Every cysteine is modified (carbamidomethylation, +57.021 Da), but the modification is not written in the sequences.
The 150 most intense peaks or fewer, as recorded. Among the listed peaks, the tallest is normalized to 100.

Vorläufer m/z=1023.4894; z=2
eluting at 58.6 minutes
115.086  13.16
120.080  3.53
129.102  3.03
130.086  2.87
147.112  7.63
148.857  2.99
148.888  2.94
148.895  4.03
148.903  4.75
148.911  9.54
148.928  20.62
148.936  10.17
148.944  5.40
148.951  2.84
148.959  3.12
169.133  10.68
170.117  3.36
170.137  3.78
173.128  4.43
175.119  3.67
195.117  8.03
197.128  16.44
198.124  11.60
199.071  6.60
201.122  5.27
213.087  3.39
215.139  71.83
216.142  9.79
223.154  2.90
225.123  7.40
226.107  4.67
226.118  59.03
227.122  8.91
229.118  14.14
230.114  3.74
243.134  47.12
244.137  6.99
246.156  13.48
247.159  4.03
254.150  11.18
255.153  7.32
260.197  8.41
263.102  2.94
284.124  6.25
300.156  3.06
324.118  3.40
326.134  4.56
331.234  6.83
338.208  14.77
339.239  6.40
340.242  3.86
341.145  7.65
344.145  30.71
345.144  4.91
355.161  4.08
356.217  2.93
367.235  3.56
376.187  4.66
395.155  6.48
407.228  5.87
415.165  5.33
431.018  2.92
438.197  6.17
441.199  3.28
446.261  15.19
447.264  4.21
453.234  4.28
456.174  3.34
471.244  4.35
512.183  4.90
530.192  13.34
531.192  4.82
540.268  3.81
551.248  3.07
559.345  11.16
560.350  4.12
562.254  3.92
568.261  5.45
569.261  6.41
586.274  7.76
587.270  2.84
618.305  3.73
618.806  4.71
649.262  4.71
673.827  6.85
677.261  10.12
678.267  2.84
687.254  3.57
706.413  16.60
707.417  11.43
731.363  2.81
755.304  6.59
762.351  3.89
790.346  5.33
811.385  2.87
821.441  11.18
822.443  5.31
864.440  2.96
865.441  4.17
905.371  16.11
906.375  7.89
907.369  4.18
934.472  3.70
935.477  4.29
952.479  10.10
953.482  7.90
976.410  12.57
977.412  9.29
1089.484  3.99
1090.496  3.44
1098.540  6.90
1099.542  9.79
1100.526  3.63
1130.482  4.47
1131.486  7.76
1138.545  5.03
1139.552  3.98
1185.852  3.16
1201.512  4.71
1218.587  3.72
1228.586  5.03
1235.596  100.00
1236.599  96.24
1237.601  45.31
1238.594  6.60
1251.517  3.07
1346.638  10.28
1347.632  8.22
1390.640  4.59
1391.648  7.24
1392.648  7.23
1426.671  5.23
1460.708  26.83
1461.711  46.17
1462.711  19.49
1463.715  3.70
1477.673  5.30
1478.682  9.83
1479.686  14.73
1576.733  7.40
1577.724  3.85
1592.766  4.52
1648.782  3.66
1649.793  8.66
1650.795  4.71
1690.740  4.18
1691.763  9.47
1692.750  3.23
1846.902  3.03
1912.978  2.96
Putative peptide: EILDDPQPDAMDFLDAIK
Conf.: almost certain
Modifications: none
Molecular formula: C90H140N20O32S
Monoisotopic mass: 2044.9663 Da
Mass error: -1.0 ppm
Cleavages seen: 14 of 17
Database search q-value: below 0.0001
Residues the ladder does not order: E1-I2, P6-Q7, D9-A10
Assigned peaks: 120.080 (immonium F), 129.102 (y1-H2O), 130.086 (y1-NH3), 147.112 (y1), 215.139 (a2), 216.142 (a2 13C), 225.123 (b2-H2O), 243.134 (b2), 244.137 (b2 13C), 260.197 (y2), 284.124 (int PDA), 300.156 (int LDA), 331.234 (y3), 338.208 (b3-H2O), 341.145 (int DPQ), 344.145 (int LDD), 356.217 (b3), 376.187 (int DFL), 415.165 (int PDAM), 438.197 (int DPQP), 441.199 (int LDDP), 446.261 (y4), 447.264 (y4 13C), 453.234 (b4-H2O), 456.174 (int DDPQ), 471.244 (b4), 530.192 (int PDAMD), 531.192 (int PDAMD 13C), 559.345 (y5), 560.350 (y5 13C), 568.261 (b5-H2O), 586.274 (b5), 618.305 (y11++), 618.806 (y11++ 13C), 677.261 (int PDAMDF), 678.267 (int PDAMDF 13C), 706.413 (y6), 707.417 (y6 13C), 811.385 (b7), 821.441 (y7), 822.443 (y7 13C), 934.472 (y8-H2O), 935.477 (y8-H2O 13C), 952.479 (y8), 953.482 (y8 13C), 1138.545 (y10), 1139.552 (y10 13C), 1235.596 (y11), 1236.599 (y11 13C), 1237.601 (y11 13C2), 1238.594 (y11 13C3), 1346.638 (y12-NH3), 1347.632 (y12-NH3 13C), 1460.708 (y13), 1461.711 (y13 13C), 1462.711 (y13 13C2), 1463.715 (y13 13C3)

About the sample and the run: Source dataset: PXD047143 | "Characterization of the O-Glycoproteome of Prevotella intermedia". The sample analysed here came from Prevotella intermedia ATCC 25611 = DSM 20706. Experimental condition: strain: ATCC 25611. Protein cleavage by trypsin. Instrument of acquisition: Orbitrap Fusion Lumos.